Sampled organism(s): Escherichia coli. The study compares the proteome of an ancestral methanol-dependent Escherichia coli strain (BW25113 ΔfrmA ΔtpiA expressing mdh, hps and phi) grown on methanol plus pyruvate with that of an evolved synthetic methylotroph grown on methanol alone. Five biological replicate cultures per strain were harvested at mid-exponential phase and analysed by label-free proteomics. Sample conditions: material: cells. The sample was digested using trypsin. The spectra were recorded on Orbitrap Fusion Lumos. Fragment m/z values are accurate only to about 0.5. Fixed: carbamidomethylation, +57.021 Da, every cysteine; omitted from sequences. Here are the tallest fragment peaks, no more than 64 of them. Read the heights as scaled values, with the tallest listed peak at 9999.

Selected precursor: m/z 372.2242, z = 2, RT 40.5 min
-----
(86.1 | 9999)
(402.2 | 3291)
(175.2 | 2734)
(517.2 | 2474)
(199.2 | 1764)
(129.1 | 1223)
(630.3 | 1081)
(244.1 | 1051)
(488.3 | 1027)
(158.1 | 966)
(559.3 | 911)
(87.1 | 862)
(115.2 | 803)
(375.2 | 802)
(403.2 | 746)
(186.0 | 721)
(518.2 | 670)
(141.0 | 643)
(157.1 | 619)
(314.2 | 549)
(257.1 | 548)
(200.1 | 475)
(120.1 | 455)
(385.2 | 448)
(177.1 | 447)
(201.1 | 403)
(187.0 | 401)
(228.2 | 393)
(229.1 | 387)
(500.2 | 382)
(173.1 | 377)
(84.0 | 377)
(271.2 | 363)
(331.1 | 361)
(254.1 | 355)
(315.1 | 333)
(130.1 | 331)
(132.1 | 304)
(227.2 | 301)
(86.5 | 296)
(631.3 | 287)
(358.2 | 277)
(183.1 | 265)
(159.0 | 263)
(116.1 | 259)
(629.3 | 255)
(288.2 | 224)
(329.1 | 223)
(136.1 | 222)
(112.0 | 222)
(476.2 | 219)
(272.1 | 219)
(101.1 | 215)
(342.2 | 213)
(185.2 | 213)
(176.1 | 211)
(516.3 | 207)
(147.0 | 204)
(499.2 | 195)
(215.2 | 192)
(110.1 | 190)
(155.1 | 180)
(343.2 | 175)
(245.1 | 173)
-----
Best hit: LLDAGVR
Certainty: very likely, 95%
Chemical formula: C32H58N10O10 | Theoretical neutral mass: 742.4337 Da | Precursor mass error: +0.1 ppm | Intensity explained: 34% | Backbone bonds with an ion: 5 of 6 | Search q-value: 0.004
Peak labels:
158.1	y1-NH3
175.2	y1
199.2	a2
227.2	b2
331.1	y3
342.2	b3
402.2	y4
403.2	y4 isotope
499.2	y5-H2O
500.2	y5-NH3
517.2	y5
518.2	y5 isotope
630.3	y6
631.3	y6 isotope